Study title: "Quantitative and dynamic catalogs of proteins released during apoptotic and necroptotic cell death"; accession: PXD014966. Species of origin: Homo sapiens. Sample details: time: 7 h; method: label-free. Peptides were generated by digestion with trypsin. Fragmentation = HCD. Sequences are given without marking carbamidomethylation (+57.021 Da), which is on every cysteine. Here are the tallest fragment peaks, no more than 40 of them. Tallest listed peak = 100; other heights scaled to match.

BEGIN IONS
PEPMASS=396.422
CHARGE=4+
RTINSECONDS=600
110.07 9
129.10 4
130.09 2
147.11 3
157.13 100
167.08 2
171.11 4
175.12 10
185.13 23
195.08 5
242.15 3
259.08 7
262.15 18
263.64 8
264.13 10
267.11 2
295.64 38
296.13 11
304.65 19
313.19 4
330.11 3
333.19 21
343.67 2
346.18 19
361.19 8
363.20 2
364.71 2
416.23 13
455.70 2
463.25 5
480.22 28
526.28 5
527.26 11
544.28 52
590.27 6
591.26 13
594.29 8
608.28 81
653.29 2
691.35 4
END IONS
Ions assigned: imm H 110.07, y1 175.12, y7(2+) 455.70
Proposed sequence: NQVDSETHCHAER [0.60]